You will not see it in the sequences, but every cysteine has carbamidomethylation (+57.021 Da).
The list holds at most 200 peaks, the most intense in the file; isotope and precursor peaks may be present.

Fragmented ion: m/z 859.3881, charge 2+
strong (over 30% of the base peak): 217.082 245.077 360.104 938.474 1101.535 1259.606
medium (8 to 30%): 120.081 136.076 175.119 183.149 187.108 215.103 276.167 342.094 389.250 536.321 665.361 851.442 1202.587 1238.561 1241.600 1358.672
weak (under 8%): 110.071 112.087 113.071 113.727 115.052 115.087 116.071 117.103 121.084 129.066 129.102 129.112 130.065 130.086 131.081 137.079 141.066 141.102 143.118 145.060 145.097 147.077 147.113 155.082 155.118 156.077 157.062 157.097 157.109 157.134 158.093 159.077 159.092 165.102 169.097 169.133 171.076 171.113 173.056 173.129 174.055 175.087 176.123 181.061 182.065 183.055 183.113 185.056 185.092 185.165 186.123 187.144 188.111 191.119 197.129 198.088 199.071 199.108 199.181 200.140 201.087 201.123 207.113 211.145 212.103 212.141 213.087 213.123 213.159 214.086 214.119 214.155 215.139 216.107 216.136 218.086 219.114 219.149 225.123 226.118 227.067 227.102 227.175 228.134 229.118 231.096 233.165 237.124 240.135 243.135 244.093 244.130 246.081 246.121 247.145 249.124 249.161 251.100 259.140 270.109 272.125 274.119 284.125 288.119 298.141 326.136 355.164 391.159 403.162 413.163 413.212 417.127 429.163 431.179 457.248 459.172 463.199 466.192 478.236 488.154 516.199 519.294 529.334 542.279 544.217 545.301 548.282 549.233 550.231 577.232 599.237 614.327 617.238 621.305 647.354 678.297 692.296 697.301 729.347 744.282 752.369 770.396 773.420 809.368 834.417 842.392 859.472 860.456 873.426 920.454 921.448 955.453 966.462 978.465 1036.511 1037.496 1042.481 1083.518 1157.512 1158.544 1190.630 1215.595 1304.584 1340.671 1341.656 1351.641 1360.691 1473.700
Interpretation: DEDVGTYSWEFLTR
Probability correct: 99%
PTMs: none
Calculated mass: 1716.7631 Da
Intensity explained: 76%
Cleavages seen: 12 of 13
Neutral mass: 1716.762 Da
Matched peaks: 112.09 -> imm R-NH3, 120.08 -> imm F, 121.08 -> imm F isotope, 129.10 -> int VG-CO, 131.08 -> int GT-CO, 136.08 -> imm Y, 137.08 -> imm Y isotope, 141.07 -> int GT-H2O, 157.10 -> int VG, 157.11 -> y1-H2O, 158.09 -> y1-NH3, 159.08 -> int GT, 159.09 -> imm W, 175.12 -> y1, 176.12 -> y1 isotope, 187.11 -> int DV-CO, 187.14 -> int LT-CO, 188.11 -> int DV-CO isotope, 197.13 -> int LT-H2O, 215.10 -> int DV, 215.14 -> int LT, 216.11 -> int DV isotope, 217.08 -> a2, 218.09 -> a2 isotope, 227.07 -> b2-H2O, 245.08 -> b2, 246.08 -> b2 isotope, 246.12 -> int SW-CO, 259.14 -> y2-NH3, 272.13 -> int DVG, 274.12 -> int SW, 276.17 -> y2, 342.09 -> b3-H2O, 360.10 -> b3, 389.25 -> y3, 403.16 -> int SWE, 431.18 -> a4, 459.17 -> b4, 463.20 -> int WEF, 516.20 -> b5, 519.29 -> y4-NH3, 536.32 -> y4, 550.23 -> int SWEF, 599.24 -> b6-H2O, 617.24 -> b6, 621.31 -> y10-H2O^2+, 647.35 -> y5-H2O, 665.36 -> y5, 834.42 -> y6-NH3, 851.44 -> y6, 921.45 -> y7-NH3, 938.47 -> y7, 1083.52 -> y8-H2O, 1101.54 -> y8, 1202.59 -> y9, 1241.60 -> y10-H2O, 1259.61 -> y10, 1340.67 -> y11-H2O, 1341.66 -> y11-NH3, 1358.67 -> y11, 1473.70 -> y12

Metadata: The study covers Spodoptera frugiperda and Trichoplusia ni. Conditions of this sample: strain: Sf21; material: cells; extract: tryptic peptides, high pH reversed-phase prefractionated; method: MaxQuant Andromeda peak list, HCD FTMS. Enzymatic digestion was performed using trypsin. Peaks come from MaxQuant's processed lists, in which most multiply charged fragments are given as 1+.